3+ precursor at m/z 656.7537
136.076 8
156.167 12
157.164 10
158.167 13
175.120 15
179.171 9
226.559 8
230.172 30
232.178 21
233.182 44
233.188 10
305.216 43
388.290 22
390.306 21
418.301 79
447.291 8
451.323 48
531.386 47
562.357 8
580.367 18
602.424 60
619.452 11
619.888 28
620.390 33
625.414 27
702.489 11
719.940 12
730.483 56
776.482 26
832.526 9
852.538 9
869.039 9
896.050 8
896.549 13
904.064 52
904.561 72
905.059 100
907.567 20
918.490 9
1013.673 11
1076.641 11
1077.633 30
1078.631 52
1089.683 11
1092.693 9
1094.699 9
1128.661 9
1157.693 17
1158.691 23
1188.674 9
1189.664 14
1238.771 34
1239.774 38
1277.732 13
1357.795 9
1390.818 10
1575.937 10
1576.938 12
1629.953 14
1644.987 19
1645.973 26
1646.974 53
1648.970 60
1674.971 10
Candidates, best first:
  [+304.2071]-LLAQPEK[+304.2071]EK[+304.2071] (almost certain, 99%)
Formula: C71[13C]21H157N15[15N]6O24
Monoisotopic mass: 1967.2237 Da
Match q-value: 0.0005
From protein: Ankyrin repeat- and BTB/POZ domain-containing protein 3 (Abtb3, Q6GQW0)
Organism: Mus musculus
Neutral mass: 1967.239 Da
Marked peaks: 305.216 (intact tag) | 390.306 (a1) | 418.301 (b1) | 451.323 (y1) | 531.386 (b2) | 562.357 (y2-H2O) | 580.367 (y2) | 602.424 (b3) | 619.888 (y5^2) | 620.390 (y5^2 isotope) | 702.489 (a4) | 730.483 (b4) | 1238.771 (y5) | 1239.774 (y5 isotope)

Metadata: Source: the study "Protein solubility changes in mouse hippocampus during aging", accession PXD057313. Sampled organism(s): Mus musculus. Conditions of this sample: run type: fraction series; material: hippocampus; fraction: 15. Protease used: trypsin. Instrument: Orbitrap Exploris 480, HCD.